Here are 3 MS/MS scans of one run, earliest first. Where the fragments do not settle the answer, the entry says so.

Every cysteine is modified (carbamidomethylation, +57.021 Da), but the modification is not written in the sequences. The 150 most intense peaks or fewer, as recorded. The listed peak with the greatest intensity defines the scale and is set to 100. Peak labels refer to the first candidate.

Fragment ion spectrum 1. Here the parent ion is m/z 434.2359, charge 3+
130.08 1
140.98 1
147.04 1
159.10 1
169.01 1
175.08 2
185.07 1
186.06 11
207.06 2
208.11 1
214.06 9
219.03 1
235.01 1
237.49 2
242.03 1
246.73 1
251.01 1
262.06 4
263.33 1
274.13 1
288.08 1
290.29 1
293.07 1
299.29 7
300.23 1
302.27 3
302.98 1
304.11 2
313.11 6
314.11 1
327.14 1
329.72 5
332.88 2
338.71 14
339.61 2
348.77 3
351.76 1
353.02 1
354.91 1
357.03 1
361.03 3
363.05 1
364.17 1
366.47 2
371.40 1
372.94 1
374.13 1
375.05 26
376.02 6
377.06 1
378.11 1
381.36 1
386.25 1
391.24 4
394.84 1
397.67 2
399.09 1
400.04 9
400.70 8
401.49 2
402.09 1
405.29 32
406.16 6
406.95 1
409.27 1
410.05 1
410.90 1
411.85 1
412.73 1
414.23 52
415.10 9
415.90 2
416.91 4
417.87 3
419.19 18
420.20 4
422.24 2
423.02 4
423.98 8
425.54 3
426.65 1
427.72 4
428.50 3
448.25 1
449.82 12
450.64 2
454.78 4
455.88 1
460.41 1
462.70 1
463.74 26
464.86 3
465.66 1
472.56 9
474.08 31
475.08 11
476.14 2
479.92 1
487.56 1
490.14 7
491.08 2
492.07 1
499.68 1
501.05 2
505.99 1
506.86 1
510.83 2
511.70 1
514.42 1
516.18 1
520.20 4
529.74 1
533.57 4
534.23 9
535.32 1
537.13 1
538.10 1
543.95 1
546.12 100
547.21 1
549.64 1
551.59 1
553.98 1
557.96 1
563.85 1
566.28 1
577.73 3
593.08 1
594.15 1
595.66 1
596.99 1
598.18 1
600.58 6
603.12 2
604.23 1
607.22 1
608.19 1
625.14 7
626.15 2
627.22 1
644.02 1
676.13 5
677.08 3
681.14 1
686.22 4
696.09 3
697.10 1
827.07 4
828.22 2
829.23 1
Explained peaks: 175.08 y1 +R, 603.12 y5, 302.27 y5²⁺, 414.23 y7²⁺ +SH, 304.11 b2 +FR, 474.08 b4 +AV, 338.71 b9³⁺, 405.29 y7-H2O²⁺, 375.05 y3 or b3, 463.74 y8²⁺ or b8²⁺, 475.08 b4 M+1, 604.23 y5 M+1
Assignment: FRAVSHPMSLR
Assignment confidence: outside chance

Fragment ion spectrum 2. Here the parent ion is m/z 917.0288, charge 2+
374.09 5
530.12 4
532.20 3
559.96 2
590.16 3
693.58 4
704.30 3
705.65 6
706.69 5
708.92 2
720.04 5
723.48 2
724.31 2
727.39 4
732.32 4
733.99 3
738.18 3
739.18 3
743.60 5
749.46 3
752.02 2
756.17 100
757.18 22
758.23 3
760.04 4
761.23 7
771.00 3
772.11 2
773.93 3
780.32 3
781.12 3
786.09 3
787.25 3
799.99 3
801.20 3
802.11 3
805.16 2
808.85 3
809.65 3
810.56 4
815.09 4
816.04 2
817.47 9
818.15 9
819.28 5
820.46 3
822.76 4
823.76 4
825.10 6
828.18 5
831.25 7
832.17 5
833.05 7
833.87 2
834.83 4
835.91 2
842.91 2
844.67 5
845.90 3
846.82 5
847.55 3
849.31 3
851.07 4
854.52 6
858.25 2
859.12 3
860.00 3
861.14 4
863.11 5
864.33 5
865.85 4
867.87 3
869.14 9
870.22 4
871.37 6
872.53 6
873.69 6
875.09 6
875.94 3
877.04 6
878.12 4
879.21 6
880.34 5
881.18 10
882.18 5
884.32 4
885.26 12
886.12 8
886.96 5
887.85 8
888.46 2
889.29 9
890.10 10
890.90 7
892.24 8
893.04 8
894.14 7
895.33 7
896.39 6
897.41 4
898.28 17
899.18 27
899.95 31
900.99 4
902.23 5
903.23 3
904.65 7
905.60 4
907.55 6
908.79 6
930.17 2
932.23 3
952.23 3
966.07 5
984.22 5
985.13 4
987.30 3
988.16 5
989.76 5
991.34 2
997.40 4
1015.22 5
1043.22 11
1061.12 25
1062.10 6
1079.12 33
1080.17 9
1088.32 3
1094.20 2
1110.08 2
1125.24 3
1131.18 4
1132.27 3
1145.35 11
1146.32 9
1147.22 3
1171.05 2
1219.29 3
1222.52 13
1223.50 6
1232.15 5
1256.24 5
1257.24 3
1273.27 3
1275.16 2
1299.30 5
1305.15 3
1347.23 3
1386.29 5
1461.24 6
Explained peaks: 1145.35 y12, 727.39 b7-H2O, 1146.32 y12 M+1
Assignment: LAYVLQGTGVAGIEVSKK
Assignment confidence: uncertain

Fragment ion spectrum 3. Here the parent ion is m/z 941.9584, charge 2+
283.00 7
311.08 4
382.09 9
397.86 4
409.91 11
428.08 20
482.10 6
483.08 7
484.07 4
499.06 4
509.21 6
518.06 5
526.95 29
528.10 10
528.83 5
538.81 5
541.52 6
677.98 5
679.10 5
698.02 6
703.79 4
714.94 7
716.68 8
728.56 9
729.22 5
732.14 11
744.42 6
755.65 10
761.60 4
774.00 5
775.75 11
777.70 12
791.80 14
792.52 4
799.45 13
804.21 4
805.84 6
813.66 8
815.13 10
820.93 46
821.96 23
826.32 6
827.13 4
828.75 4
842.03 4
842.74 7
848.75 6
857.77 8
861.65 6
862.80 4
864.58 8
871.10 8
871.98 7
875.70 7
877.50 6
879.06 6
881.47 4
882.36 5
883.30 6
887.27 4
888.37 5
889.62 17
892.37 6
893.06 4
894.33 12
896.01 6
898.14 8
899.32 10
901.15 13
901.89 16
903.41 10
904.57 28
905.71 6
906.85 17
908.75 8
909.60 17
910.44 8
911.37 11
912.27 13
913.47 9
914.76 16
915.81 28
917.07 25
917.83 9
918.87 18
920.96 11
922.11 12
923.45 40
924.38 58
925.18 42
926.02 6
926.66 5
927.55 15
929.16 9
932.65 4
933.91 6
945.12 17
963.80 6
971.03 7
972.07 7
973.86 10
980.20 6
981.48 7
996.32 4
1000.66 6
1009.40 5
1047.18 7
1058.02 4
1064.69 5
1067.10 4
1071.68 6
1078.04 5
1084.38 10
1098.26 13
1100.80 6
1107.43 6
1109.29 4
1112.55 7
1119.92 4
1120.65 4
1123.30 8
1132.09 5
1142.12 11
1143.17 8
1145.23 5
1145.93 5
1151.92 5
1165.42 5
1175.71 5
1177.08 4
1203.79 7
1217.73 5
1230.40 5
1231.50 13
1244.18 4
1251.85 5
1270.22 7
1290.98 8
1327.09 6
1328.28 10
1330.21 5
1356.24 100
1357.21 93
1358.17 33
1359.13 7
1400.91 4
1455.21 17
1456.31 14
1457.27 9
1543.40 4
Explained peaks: 894.33 y8, 1356.24 y12, 1455.21 y13 +V, 777.70 y14²⁺ +V, 428.08 b5, 526.95 b6 +V, 409.91 b5-H2O, 499.06 a6, 528.10 b6 M+1, 1357.21 y12 M+1, 1456.31 y13 M+1
Assignment: EAGAVVPDSYEAFESAIK
Assignment confidence: uncertain

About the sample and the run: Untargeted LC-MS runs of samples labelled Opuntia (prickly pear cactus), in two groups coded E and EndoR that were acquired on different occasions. Proteolytic enzyme: trypsin. The spectra were recorded with CID fragmentation. The fragment scans are low resolution (about ±0.5 m/z).